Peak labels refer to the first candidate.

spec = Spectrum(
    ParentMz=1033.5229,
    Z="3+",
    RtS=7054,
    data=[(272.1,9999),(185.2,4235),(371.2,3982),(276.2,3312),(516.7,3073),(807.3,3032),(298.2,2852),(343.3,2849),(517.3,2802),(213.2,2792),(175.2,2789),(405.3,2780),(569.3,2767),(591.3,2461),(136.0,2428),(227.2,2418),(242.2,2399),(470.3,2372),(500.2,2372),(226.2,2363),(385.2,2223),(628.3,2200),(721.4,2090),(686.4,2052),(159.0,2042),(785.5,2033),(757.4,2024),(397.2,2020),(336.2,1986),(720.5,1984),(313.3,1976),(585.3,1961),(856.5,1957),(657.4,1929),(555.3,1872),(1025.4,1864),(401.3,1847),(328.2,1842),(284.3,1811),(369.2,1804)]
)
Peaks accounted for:
ion	m/z
b_2	159.0
y_1	175.2
b_3	272.1
y_2	276.2
b_4	371.2
y_3	405.3
b_5	500.2
y_9++	516.7
y_5	591.3
a_8	757.4
b_8	785.5
y_7	807.3
b_9	856.5
Top candidate: SALVEN[Deamidated]GIATVQAGAGIVLDSVPQSEADETR
Match probability: 80%
Observed mass: 3097.547 Da

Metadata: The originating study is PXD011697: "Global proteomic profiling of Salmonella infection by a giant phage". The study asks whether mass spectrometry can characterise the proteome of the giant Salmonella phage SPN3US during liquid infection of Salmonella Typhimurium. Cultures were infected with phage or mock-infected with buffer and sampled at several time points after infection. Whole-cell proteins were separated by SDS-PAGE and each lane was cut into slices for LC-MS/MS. Conditions of this sample: organism: Salmonella enterica serovar Typhimurium; material: cells; medium: M9CA medium with glucose. The proteins were cleaved with trypsin. Which instrument? Orbitrap Fusion Lumos. The fragment scans are low resolution (about ±0.5 m/z).